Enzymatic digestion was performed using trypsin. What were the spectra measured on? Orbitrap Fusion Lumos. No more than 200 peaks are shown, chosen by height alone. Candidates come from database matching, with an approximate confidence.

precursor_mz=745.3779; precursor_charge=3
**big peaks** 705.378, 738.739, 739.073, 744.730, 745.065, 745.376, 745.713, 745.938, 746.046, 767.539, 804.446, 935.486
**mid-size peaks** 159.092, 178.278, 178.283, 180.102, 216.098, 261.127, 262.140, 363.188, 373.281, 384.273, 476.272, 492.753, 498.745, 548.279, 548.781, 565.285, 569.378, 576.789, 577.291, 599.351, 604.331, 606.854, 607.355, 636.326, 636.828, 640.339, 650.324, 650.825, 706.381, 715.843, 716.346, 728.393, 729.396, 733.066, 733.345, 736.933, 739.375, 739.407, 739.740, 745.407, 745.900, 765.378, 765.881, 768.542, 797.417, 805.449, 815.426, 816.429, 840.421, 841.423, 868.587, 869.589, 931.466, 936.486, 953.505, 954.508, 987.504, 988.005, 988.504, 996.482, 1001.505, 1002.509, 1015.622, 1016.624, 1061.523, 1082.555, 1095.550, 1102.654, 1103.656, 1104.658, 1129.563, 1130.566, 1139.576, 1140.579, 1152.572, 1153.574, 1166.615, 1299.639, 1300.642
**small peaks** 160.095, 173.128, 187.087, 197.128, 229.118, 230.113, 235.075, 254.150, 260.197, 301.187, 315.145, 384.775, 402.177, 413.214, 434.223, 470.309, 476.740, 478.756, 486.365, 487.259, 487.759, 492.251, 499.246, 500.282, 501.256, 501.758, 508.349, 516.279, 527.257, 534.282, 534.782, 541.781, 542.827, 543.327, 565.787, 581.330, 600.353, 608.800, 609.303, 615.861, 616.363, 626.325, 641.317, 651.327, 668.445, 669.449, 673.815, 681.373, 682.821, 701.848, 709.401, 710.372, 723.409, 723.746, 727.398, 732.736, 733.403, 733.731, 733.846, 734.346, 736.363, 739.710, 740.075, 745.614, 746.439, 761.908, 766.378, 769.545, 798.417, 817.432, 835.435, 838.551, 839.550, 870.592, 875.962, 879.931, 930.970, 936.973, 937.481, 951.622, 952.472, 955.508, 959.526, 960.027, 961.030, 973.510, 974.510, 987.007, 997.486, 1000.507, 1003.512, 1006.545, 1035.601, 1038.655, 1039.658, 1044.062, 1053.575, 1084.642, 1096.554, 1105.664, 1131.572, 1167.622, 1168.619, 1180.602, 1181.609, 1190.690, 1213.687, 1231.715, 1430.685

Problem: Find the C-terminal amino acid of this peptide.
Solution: Lysine (K)

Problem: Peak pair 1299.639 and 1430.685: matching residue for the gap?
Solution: Subtraction gives 131.046, which matches the residue mass of methionine (M) (131.040).

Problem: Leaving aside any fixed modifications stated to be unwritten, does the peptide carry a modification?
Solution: Yes. What should be reported: oxidation on M2.

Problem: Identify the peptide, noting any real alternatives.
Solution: IM(ox)IAGHLDEVGFMVTQITDK
Confidence: very strong, 99%

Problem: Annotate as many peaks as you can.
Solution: {"262.140": "y2", "363.188": "y3", "476.272": "y4", "604.331": "y5", "705.378": "y6", "804.446": "y7", "935.486": "y8", "1082.555": "y9", "541.781": "y9 2+", "1139.576": "y10", "930.970": "y17 2+", "987.504": "y18 2+", "261.127": "b2", "434.223": "b8 2+", "996.482": "b9", "498.745": "b9 2+", "1095.550": "b10", "548.279": "b10 2+", "1152.572": "b11", "576.789": "b11 2+", "1299.639": "b12", "650.324": "b12 2+", "1430.685": "b13", "715.843": "b13 2+", "765.378": "b14 2+", "879.931": "b16 2+", "733.345": "y13-NH3 2+", "197.128": "b2-CH4SO", "641.317": "b12-H2O 2+", "739.375": "prec-H2O 3+", "745.376": "prec 3+", "499.246": "b9 2+ isotope", "548.781": "b10 2+ isotope", "577.291": "b11 2+ isotope", "650.825": "b12 2+ isotope", "651.327": "b12 2+ 2nd isotope", "706.381": "y6 isotope", "716.346": "b13 2+ isotope", "733.846": "y13-NH3 2+ isotope", "734.346": "y13-NH3 2+ 2nd isotope", "739.710": "prec-H2O 3+ isotope", "745.713": "prec 3+ isotope", "746.046": "prec 3+ 2nd isotope", "765.881": "b14 2+ isotope", "766.378": "b14 2+ 2nd isotope", "805.449": "y7 isotope", "931.466": "y17 2+ isotope", "936.486": "y8 isotope", "937.481": "y8 2nd isotope", "988.005": "y18 2+ isotope", "988.504": "y18 2+ 2nd isotope", "997.486": "b9 isotope", "1096.554": "b10 isotope", "1140.579": "y10 isotope", "1153.574": "b11 isotope", "1300.642": "b12 isotope"}

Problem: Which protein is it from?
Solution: Putative aminopeptidase YsdC (ysdC, P94521), residues 63 to 82.

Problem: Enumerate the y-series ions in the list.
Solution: y2, y3, y4, y5, y6, y7, y8, y9, y10, y17 and y18.

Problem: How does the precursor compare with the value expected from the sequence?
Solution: The theoretical m/z is 745.3780, which gives an error of -0.2 ppm.

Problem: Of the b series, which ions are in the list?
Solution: b2, b8, b9, b10, b11, b12, b13, b14 and b16.